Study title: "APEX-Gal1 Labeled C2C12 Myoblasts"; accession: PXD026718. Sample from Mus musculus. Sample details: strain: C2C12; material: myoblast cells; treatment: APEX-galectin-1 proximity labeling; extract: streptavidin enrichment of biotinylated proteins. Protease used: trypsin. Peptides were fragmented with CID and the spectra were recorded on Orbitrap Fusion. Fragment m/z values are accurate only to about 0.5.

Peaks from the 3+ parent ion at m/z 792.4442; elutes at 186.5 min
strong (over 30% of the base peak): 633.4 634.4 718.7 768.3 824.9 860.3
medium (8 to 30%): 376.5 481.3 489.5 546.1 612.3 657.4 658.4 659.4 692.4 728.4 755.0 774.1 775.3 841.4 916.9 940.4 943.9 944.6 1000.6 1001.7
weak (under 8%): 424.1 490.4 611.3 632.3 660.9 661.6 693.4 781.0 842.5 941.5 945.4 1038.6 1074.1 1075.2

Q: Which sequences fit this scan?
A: DLADELALVDVMEDK(tmt)LK(tmt) (confidence 99%)

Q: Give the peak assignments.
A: 376.5: y1, 424.1: y3^2, 481.3: y4^2, 489.5: y2, 490.4: y2 M+1, 546.1: y5^2, 657.4: b6, 658.4: b6 M+1, 660.9: y7^2, 718.7: y8^2, 728.4: b7, 768.3: y9^2, 824.9: y10^2, 841.4: b8, 842.5: b8 M+1, 860.3: y11^2, 916.9: y12^2, 940.4: b9, 941.5: b9 M+1, 943.9: b15^2 or y4-18, 1000.6: b16^2, 1038.6: y14^2, 1074.1: y15^2

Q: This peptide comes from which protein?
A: L-lactate dehydrogenase A chain (Ldha, P06151), residues 43 to 59.

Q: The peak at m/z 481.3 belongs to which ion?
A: m/z 481.3 corresponds to y4^2, i.e. the last 4 residues (DKLK), charge 2+.

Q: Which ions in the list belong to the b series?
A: b6, b7, b8, b9 and b16.

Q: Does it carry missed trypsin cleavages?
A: 1, located after K15.